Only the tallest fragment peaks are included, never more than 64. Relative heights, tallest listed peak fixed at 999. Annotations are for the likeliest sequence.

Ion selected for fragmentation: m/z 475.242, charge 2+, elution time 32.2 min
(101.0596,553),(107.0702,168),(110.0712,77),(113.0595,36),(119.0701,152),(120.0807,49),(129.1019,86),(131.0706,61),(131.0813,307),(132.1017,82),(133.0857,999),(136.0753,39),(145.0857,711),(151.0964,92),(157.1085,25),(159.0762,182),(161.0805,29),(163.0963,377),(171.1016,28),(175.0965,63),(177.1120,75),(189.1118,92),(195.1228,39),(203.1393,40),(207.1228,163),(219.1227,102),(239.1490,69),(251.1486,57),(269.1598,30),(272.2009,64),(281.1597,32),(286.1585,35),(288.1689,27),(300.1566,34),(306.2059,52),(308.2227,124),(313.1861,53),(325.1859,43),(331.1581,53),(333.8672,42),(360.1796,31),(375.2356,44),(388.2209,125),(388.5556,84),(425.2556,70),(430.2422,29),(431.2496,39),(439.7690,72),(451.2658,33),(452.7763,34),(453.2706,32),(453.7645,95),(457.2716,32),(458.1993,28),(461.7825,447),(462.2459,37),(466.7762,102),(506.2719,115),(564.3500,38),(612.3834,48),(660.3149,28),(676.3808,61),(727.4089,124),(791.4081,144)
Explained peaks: a2 131.0813, b2 159.0762, y7 791.4081, y7-CH4SO 727.4089, y1 132.1017, y6 676.3808, y6-CH4SO 612.3834, y2 203.1393
Putative peptide: SADGM[+15.9949]RLAL
Chance of being right: 0.90
Competing matches: none close
Modifications: oxidation on M5; Formula: C38H68N12O14S; Bonds covered: 4 of 8; Protein's organism: Homo sapiens; Order not fixed by the main ion series: S1-A2, G4-L7

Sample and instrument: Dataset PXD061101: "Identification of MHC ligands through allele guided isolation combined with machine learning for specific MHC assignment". The sample was obtained from Homo sapiens. Protease treatment was omitted before the peptides were measured. Fragment spectra were generated by HCD and measured on Q Exactive.